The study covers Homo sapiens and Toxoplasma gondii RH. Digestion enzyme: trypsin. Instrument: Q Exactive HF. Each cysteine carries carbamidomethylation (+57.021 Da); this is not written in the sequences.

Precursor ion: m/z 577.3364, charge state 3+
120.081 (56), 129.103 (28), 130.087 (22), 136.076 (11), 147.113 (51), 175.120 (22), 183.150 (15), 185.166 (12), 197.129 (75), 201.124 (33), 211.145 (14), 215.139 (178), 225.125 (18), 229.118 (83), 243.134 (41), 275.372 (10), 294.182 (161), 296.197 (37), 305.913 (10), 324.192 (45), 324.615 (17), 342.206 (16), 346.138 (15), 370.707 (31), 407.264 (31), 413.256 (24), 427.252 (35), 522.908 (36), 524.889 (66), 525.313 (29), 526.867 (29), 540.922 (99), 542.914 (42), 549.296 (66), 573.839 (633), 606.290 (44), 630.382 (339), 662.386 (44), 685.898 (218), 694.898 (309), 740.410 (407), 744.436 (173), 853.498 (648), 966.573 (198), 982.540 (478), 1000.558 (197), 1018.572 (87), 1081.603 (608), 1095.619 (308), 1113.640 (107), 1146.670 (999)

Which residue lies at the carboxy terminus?
K (lysine).

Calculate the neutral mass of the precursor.
It is 1728.987 Da, since (m/z − 1.00728) × 3 gives that value.

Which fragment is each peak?
immonium F at 120.081, y1-H2O+ at 129.103, y1-NH3+ at 130.087, y1+ at 147.113, int. LP-CO at 183.150, int. VE-CO at 201.124, int. LP at 211.145, a2+ at 215.139, b2-H2O+ at 225.125, int. VE at 229.118, b2+ at 243.134, y2+ at 294.182, b3-H2O+ at 324.192, b3+ at 342.206, y3+ at 407.264, y8++ at 525.313, y9++ at 573.839, y10++ at 630.382, y11-H2O++ at 685.898, y11++ at 694.898, int. PLRFPE at 740.410, y12++ at 744.436, y9+ at 1146.670

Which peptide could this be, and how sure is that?
* ELVELPLRFPEIFK, probability 0.99

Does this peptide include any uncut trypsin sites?
The chain stayed uncut after R8, which makes 1.